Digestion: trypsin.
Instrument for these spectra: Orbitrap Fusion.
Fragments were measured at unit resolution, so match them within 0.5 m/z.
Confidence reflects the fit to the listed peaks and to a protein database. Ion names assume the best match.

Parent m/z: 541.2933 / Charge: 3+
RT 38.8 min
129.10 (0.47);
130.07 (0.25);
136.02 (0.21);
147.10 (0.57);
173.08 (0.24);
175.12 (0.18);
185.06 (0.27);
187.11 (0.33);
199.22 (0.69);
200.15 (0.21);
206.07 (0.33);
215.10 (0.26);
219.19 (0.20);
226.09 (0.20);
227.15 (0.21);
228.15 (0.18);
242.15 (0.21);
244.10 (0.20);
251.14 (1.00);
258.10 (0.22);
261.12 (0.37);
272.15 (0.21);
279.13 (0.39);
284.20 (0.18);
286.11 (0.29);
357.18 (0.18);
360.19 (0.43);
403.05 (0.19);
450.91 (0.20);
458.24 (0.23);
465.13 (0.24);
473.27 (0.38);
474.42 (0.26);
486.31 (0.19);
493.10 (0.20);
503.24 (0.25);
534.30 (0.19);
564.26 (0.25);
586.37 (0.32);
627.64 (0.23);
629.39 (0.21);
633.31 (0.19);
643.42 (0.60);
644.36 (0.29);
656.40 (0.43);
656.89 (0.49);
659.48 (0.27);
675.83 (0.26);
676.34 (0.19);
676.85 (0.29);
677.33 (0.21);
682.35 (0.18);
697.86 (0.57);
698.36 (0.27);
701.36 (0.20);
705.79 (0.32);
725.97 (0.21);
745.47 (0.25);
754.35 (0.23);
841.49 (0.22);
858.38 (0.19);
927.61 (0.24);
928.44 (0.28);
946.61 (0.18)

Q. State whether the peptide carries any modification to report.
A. Nope.

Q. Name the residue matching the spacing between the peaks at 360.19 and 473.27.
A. Delta = 113.08; match: leucine or isoleucine (L/I) (residue mass 113.08).

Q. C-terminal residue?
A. Lysine, K.

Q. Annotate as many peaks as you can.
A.
- y1 +K, 147.10
- y2 +N, 261.12
- y3 +V, 360.19
- y4 +I, 473.27
- y5 +L, 586.37
- y6 +G, 643.42
- b2 +MF, 279.13
- b4 +VD, 493.10
- b5 +A, 564.26
- b6 +L, 677.33
- y1-H2O, 129.10
- y2-NH3, 244.10
- y8-NH3, 841.49
- y9-NH3, 928.44
- a2, 251.14
- y6 iso1, 644.36

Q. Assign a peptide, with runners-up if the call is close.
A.
* MFVDALSNTGLIVNK - very strong